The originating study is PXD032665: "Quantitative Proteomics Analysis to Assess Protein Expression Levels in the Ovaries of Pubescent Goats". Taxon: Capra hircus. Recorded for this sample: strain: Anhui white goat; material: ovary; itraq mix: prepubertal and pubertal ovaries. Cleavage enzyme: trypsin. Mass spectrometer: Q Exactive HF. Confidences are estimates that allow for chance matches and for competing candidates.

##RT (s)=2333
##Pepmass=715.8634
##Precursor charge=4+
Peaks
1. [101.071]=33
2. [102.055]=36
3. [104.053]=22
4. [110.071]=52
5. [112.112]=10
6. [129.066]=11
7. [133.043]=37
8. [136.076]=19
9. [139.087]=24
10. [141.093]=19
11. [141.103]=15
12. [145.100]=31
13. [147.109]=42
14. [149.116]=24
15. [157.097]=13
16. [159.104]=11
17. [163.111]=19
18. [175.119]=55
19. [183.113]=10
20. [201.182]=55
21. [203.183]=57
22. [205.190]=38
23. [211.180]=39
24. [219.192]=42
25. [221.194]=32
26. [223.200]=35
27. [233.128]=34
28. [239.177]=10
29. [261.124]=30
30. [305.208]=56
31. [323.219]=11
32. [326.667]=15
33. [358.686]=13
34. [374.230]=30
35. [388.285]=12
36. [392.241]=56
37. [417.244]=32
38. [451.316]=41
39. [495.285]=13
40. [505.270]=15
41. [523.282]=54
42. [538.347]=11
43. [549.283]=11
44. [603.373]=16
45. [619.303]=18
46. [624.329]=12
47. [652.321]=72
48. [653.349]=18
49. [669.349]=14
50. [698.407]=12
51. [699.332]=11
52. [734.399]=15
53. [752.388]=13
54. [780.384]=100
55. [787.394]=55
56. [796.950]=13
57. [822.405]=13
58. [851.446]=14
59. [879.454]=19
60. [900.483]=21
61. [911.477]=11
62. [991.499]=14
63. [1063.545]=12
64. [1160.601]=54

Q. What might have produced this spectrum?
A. (itraq8)-SMEQVC(cam)GGDK(itraq8)PYIAPSDLER
ID confidence: almost certain, 99%

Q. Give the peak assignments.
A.
immonium Q: 101.07
immonium E: 102.06
immonium M: 104.05
immonium C(cam): 133.04
immonium Y: 136.08
y1+: 175.12
y6++: 358.69
b1+: 392.24
y3+: 417.24
a2+: 495.29
b2-H2O+: 505.27
b2+: 523.28
y5+: 619.30
a3+: 624.33
b3+: 652.32
y6-NH3+: 699.33
a4+: 752.39
b4+: 780.38
y7+: 787.39
y11++: 796.95
b5+: 879.45
y8+: 900.48
y14++: 911.48
y15++: 991.50
y9+: 1063.55
y10+: 1160.60

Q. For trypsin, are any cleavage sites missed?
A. No missed cleavages.